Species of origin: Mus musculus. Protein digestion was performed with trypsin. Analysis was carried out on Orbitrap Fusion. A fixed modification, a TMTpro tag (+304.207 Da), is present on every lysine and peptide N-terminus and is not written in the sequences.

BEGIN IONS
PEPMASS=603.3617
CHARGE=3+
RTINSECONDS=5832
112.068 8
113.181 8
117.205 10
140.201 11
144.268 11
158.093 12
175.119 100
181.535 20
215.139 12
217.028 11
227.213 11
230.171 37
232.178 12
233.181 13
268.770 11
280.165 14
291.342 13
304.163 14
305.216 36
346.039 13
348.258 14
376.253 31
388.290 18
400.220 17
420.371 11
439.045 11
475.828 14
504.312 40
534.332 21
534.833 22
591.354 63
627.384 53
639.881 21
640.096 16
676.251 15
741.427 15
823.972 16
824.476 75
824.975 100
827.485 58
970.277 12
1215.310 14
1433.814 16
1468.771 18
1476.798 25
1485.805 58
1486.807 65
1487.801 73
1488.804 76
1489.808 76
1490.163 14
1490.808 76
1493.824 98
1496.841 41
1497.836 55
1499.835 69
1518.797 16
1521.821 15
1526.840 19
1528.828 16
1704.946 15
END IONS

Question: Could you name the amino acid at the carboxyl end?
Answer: R = arginine.

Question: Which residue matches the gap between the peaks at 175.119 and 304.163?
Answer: Gap of 129.044 observed, consistent with residue mass 129.043 for glutamate (E).

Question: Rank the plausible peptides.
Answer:
* AQMKNPILER - high

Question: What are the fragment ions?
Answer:
158.093 y1-NH3
175.119 y1
304.163 y2
305.216 intact tag
348.258 a1
376.253 b1
400.220 y3-NH3
504.312 b2
534.332 b4++
534.833 b4++ M+1
591.354 b5++
627.384 y5
639.881 b6++
741.427 y6

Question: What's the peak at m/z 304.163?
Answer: That's y2 at m/z 304.163, in other words the last 2 residues (ER), charge 1+.

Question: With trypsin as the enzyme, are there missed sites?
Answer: 1: after K4.

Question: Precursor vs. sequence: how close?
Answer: The error is -0.1 ppm relative to the theoretical m/z of 603.3618.

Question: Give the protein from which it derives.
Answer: Syntaxin-binding protein 1 (Stxbp1, O08599), residues 162 to 171.